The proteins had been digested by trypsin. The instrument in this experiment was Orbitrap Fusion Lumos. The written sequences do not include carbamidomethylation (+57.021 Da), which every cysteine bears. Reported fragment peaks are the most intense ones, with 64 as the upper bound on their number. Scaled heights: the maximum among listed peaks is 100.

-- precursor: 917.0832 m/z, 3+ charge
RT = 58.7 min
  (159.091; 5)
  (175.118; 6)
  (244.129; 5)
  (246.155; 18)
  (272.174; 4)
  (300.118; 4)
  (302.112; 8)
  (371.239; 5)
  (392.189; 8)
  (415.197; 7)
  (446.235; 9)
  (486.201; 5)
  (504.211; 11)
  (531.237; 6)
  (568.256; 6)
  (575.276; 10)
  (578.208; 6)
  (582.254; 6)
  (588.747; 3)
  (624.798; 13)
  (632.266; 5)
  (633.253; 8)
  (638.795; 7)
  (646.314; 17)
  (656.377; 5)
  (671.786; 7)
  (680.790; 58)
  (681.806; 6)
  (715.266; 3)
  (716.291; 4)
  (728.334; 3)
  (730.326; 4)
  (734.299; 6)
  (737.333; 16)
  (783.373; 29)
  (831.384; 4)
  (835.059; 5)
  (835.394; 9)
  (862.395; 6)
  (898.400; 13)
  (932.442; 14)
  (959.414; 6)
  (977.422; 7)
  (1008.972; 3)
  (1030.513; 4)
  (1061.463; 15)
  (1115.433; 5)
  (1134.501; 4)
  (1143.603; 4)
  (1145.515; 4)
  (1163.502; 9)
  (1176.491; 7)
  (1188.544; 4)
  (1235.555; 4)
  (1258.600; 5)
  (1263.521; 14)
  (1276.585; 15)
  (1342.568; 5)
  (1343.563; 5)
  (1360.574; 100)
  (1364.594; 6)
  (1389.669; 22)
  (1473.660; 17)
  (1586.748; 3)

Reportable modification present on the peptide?
None to report.

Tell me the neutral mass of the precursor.
Neutral mass: 2748.228 Da; formula: (m/z − 1.00728) × 3.

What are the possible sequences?
MDKEETKDWILPSDYDHAEAEAR
Reliability: high, 99%
Other possibilities: n/a

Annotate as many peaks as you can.
159.091 imm. W, 175.118 y1, 244.129 int(DK), 246.155 y2, 300.118 int(PSD), 302.112 int(DW), 392.189 y7 2+, 415.197 int(DWI), 446.235 y4, 486.201 b4-H2O, 504.211 b4, 531.237 y9 2+, 575.276 y5, 578.208 int(PSDYD), 582.254 b9 2+, 588.747 y10 2+, 632.266 y11 2+, 633.253 b5, 638.795 b10 2+, 646.314 y6, 671.786 y12-H2O 2+, 680.790 y12 2+, 715.266 int(PSDYDH), 716.291 b6-H2O, 734.299 b6, 737.333 y13 2+, 783.373 y7, 835.059 y21 3+, 835.394 y21 3+ 13C, 862.395 b7, 898.400 y8, 959.414 b8-H2O, 977.422 b8, 1061.463 y9, 1163.502 b9, 1176.491 y10, 1263.521 y11, 1276.585 b10, 1342.568 y12-H2O, 1343.563 y12-H2O 13C, 1360.574 y12, 1389.669 b11, 1473.660 y13, 1586.748 y14